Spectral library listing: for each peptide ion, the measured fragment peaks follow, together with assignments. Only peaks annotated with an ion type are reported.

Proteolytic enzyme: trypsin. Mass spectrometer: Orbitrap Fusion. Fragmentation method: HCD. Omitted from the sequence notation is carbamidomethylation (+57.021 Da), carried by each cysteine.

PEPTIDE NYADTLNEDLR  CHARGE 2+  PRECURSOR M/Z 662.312
Mz 136.075, relInt 58, id imm. Y
Mz 159.076, relInt 6, id int. AD-CO
Mz 175.119, relInt 17, id y1
Mz 187.071, relInt 9, id int. AD
Mz 187.144, relInt 9, id int. TL-CO
Mz 197.128, relInt 6, id int. TL-H2O
Mz 201.123, relInt 22, id int. DL-CO
Mz 215.139, relInt 16, id int. TL
Mz 229.118, relInt 7, id int. DL
Mz 250.118, relInt 100, id a2
Mz 261.087, relInt 11, id b2-NH3
Mz 278.113, relInt 29, id b2
Mz 288.203, relInt 54, id y2
Mz 332.124, relInt 8, id b3-NH3
Mz 349.150, relInt 16, id b3
Mz 403.230, relInt 5, id y3
Mz 646.315, relInt 19, id y5
Mz 759.398, relInt 15, id y6
Mz 860.446, relInt 32, id y7
Mz 957.462, relInt 5, id y8-H2O
Mz 975.471, relInt 35, id y8
Mz 1046.508, relInt 58, id y9
Match probability: 0.99

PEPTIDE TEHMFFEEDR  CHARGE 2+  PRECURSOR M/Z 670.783
Mz 120.081, relInt 20, id imm. F
Mz 158.092, relInt 9, id y1-NH3
Mz 175.119, relInt 67, id y1
Mz 203.102, relInt 18, id a2
Mz 290.146, relInt 26, id y2
Mz 350.145, relInt 14, id b3-H2O
Mz 368.156, relInt 76, id b3
Mz 419.188, relInt 12, id y3
Mz 499.196, relInt 12, id b4
Mz 548.230, relInt 11, id y4
Mz 555.737, relInt 46, id y8²⁺
Mz 695.299, relInt 36, id y5
Mz 842.365, relInt 100, id y6
Mz 973.405, relInt 95, id y7
Mz 1110.464, relInt 19, id y8
Match probability: 0.99

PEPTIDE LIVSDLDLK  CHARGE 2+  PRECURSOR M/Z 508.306
Mz 129.102, relInt 3, id y1-H2O
Mz 130.086, relInt 1, id y1-NH3
Mz 147.113, relInt 4, id y1
Mz 185.164, relInt 3, id int. IV-CO
Mz 187.107, relInt 2, id int. VS
Mz 199.180, relInt 100, id a2
Mz 201.123, relInt 2, id int. DL-CO
Mz 213.160, relInt 2, id int. IV
Mz 227.175, relInt 34, id b2
Mz 229.118, relInt 2, id int. DL
Mz 242.186, relInt 1, id y2-H2O
Mz 260.197, relInt 17, id y2
Mz 284.124, relInt 1, id int. VSD-H2O
Mz 302.134, relInt 3, id int. VSD
Mz 316.150, relInt 1, id int. SDL
Mz 326.243, relInt 2, id b3
Mz 344.145, relInt 2, id int. DLD
Mz 375.223, relInt 6, id y3
Mz 415.218, relInt 2, id int. IVSD
Mz 431.176, relInt 6, id int. SDLD
Mz 488.307, relInt 7, id y4
Mz 603.334, relInt 4, id y5
Mz 690.365, relInt 21, id y6
Mz 771.423, relInt 2, id y7-H2O
Mz 789.433, relInt 61, id y7
Mz 902.516, relInt 5, id y8
Match probability: 0.99